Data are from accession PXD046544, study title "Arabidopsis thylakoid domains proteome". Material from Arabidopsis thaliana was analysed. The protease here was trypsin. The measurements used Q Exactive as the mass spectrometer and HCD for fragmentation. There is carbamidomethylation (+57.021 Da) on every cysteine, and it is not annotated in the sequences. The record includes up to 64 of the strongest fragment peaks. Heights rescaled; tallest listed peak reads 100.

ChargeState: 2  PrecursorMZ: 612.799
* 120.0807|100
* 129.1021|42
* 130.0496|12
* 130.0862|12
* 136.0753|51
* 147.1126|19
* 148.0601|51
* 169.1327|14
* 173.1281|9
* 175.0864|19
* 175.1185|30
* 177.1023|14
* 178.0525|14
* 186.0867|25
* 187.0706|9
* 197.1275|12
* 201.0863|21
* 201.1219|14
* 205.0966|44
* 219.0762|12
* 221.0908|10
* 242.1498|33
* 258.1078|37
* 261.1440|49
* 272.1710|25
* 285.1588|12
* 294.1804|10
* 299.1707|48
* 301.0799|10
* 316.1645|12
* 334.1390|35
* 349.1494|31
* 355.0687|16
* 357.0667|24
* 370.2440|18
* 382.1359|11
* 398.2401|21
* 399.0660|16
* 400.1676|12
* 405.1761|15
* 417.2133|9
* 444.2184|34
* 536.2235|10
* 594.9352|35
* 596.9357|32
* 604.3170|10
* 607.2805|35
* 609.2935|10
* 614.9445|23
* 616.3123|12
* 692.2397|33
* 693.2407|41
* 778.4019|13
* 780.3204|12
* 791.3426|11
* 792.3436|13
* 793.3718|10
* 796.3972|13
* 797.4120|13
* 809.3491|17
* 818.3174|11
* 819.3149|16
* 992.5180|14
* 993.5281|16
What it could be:
- IQGVW[Dioxidation]YGQLE	about even
- IQGVW[Dioxidation]YGQIE	about even
Fragment assignments, assuming the first: 148.06 y1, 261.14 y2, 609.29 y5, 242.15 b2, 299.17 b3, 398.24 b4, 616.31 b5, 130.05 y1-H2O, 809.35 y6-H2O, 370.24 a4, 349.15 int YGQ, 136.08 Imm-Y